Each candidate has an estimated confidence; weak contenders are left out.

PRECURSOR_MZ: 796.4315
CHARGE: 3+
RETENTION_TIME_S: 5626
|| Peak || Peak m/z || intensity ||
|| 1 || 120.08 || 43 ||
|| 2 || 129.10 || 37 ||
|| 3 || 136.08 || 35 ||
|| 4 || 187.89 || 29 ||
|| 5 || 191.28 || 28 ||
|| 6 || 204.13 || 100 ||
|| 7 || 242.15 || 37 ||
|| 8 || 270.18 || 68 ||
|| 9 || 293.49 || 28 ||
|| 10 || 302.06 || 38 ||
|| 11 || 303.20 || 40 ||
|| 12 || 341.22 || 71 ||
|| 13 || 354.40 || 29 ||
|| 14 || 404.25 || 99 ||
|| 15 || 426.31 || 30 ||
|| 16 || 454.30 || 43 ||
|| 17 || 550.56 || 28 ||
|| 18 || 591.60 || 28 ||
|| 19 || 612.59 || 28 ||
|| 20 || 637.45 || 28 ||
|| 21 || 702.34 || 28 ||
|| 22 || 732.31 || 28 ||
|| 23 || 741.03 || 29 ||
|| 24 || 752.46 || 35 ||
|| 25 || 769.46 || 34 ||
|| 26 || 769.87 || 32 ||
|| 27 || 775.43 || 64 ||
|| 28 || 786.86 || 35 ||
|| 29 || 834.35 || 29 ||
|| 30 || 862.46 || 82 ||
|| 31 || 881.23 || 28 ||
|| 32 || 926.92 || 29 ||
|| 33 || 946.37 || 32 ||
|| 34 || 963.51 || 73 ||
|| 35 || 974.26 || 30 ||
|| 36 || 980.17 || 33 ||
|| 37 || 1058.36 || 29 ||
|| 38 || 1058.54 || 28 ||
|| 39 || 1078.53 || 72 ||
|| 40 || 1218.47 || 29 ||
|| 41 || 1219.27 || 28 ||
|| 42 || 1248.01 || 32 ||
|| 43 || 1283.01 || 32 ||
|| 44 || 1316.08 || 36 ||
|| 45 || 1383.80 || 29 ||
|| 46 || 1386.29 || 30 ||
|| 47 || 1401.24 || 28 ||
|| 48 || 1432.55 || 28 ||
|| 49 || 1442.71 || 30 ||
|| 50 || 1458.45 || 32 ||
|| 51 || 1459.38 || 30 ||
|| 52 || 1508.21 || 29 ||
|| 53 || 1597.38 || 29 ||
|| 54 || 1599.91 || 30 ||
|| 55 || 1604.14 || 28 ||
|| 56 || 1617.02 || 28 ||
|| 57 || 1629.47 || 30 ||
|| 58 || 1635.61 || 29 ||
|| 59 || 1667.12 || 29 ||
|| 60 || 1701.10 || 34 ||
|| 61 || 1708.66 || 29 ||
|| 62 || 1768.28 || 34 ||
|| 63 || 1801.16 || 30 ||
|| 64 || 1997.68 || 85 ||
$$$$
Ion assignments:
129.10  a2
204.13  y2
270.18  b3
303.20  y3
341.22  b4
404.25  y4
426.31  a5
454.30  b5
702.34  y14-H2O++
775.43  y8
862.46  y9
963.51  y10
1078.53  y11
Assignment: GVLALQTIAVTNQDTSGNTVTVGK (prob. 90%)
Theoretical neutral mass: 2386.2704 Da
Precursor error: +1.0 ppm
Bonds covered: 10 of 23
Protein: Uncharacterized protein (CHLRE_07g321400v5, A0A2K3DJ22)
Species: Chlamydomonas reinhardtii
Precursor neutral mass: 2386.273 Da

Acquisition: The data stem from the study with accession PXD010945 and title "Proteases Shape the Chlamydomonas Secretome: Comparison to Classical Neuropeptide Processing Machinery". Source organism: Chlamydomonas reinhardtii. The sample: material: soluble secretome of mating gametes; extract: SDS-PAGE gel slice, tryptic digest. Enzyme: trypsin. Spectra from Orbitrap Fusion.